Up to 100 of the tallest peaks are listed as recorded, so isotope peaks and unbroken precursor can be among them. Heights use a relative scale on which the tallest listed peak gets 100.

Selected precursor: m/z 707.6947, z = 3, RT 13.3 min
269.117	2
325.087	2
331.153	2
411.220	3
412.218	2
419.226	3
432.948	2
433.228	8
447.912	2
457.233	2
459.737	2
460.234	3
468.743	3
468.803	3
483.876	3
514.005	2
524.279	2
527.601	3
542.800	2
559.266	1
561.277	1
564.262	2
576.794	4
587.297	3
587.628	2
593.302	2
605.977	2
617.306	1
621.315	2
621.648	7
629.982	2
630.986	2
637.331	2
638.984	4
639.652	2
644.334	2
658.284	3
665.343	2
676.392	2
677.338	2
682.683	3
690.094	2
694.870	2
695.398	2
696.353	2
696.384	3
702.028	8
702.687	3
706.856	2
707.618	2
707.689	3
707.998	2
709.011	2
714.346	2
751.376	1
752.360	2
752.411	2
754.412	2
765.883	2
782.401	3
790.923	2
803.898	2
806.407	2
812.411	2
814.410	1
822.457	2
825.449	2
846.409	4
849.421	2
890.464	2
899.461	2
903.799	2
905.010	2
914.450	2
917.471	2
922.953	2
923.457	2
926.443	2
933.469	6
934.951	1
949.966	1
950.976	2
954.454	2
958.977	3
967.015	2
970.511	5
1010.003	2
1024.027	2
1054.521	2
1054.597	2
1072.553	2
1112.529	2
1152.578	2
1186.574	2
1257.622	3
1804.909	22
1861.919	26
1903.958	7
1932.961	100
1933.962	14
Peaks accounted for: b8++ 433.228; b9-H2O++ 459.737; b9-NH3++ 460.234; b9++ 468.743; b5+ 524.279; y11++ 593.302; y13-NH3++ 677.338; prec-NH3+++ 702.028; y8-NH3+ 806.407; b15++ 846.409; b17-NH3++ 922.953; b17-NH3++ isotope 923.457; y18-NH3++ 933.469; y9+ 970.511; y10-NH3+ 1054.521; b16+ 1804.909; b17+ 1861.919; b18+ 1932.961; b18+ isotope 1933.962
First choice: THTIAINNANTFQHQLGALG [confident]
Modified residues: none
Calculated monoisotopic mass: 2120.0763 Da
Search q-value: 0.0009
Precursor neutral mass: 2120.062 Da
Specificity: one end was not made by the enzyme
Order taken from the database: T1-A5, I6-N8, N10-T11, F12-Q15, L19-G20

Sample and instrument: Digest: trypsin. The measurements used timsTOF Pro as the mass spectrometer and CID for fragmentation.